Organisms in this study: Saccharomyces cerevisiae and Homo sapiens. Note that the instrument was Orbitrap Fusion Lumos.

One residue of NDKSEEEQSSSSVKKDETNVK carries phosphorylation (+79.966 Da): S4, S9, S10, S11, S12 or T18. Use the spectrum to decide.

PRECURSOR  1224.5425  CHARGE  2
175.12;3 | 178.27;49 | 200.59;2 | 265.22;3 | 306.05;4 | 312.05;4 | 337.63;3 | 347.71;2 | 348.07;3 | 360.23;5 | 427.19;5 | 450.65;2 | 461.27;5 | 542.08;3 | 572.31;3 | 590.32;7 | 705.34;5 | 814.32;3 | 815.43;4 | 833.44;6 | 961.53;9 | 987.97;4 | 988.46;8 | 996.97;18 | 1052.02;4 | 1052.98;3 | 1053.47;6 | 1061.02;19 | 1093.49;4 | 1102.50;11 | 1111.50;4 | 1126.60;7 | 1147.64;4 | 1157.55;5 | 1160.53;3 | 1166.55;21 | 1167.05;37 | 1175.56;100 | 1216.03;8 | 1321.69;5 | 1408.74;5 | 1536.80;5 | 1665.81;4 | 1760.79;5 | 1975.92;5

With the modification at S4, the peptide reads NDKS[Phospho]EEEQSSSSVKKDETNVK. The evidence from y13 at 1408.74, y14 at 1536.80 and y15 at 1665.81 fits S4 and not S9. S4 accounts for y12 at 1321.69, y13 at 1408.74 and y14 at 1536.80, which S10 cannot do. Checked against y12 at 1321.69, y13 at 1408.74 and y14 at 1536.80: S4 fits, no fit for S11.

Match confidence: near certain, 99%
Peak identities: y3 = 360.23, b4-H3PO4 = 427.19, y4 = 461.27, y5-H2O = 572.31, y5 = 590.32, y6 = 705.34, b7-H3PO4 = 814.32, y7-H2O = 815.43, y7 = 833.44, y8 = 961.53, y18-H3PO4(2+) = 996.97, b19-H3PO4(2+) = 1052.98, b19-H3PO4(2+) 13C = 1053.47, y19-H3PO4(2+) = 1061.02, b20-H3PO4(2+) = 1102.50, y10 = 1147.64, precursor-H3PO4(2+) = 1175.56, precursor-NH3(2+) = 1216.03, y12 = 1321.69, y13 = 1408.74, y14 = 1536.80, y15 = 1665.81, b16-H3PO4 = 1760.79